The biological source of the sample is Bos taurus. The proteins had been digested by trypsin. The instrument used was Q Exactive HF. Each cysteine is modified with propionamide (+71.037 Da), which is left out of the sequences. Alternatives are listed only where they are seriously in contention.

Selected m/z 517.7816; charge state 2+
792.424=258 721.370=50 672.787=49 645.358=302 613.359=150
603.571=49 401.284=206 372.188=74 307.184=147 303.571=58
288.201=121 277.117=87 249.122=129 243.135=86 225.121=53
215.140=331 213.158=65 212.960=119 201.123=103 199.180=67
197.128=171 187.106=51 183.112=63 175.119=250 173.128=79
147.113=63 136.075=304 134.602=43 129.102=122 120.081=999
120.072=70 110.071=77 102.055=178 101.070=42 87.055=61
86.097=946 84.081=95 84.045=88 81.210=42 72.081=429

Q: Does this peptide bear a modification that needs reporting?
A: No, none to report.

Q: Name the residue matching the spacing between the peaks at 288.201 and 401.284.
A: Subtraction gives 113.083, which matches the residue mass of leucine or isoleucine (L/I) (113.084).

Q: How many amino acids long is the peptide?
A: Its length is 8 residues.

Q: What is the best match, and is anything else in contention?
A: ELFEDLLR - 95%

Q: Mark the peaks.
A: {"120.081": "imm. F", "86.097": "imm. L/I", "215.140": "a2+", "645.358": "y5+", "792.424": "y6+", "175.119": "y1+", "401.284": "y3+", "102.055": "a1+", "249.122": "internal FE-CO", "288.201": "y2+", "84.045": "imm. E-H2O", "277.117": "internal FE", "243.135": "b2+", "372.188": "b3-H2O+", "225.121": "b2-H2O+"}

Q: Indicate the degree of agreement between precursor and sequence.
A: Computed m/z 517.7795, giving +4.1 ppm error.

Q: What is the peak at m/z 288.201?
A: The annotation at m/z 288.201 is y2+, which stands for the last 2 residues (LR), charge 1+.

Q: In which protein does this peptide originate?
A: Spartin (SPART, A0JNJ3), residues 321 to 328.